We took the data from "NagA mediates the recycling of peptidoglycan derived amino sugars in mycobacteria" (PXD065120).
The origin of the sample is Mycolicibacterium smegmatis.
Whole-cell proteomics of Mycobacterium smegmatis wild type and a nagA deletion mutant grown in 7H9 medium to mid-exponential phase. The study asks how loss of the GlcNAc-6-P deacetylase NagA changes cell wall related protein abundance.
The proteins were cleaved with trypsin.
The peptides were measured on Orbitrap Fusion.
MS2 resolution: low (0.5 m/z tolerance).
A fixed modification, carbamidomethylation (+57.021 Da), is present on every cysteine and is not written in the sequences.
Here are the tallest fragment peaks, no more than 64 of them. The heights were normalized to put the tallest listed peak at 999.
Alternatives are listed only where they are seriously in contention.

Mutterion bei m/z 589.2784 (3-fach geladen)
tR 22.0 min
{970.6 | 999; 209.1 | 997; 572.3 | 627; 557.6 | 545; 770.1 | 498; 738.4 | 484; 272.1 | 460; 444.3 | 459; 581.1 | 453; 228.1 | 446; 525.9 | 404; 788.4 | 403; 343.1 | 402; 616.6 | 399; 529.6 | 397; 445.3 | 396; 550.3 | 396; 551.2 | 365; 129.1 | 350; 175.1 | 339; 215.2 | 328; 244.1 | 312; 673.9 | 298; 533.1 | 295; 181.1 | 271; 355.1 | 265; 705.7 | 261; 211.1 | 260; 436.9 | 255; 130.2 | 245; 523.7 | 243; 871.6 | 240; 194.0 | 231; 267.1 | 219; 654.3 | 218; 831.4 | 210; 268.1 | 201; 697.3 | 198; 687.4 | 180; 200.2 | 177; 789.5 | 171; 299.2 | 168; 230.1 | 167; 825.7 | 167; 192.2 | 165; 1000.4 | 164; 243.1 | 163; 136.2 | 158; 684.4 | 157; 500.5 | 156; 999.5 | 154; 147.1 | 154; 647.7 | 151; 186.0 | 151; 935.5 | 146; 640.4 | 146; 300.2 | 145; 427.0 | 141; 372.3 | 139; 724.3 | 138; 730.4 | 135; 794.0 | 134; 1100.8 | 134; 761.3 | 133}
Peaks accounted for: y1 175.1, y2 272.1, y3 343.1, y4 444.3, y5 572.3, y6 687.4, y7 788.4, y8 935.5, y12^2+ 705.7, y14^2+ 770.1, b2 228.1, b8 831.4, b2-NH3 211.1, b3-H2O 267.1, a2 200.2, y7 isotope 789.5
Sequence: VQGADMTQM(+15.99)TDKTAPR, good; alternatively VQGADM(+15.99)TQMTDKTAPR, speculative
These differ only in where the modification sits.
Mods: oxidation on M9
Theoretical neutral mass: 1764.8135 Da
Precursor error: -0.1 ppm
Bonds covered: 10 of 15
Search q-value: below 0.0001
Residues whose order the peaks leave open: V1-Q2, G3-A4, D5-Q8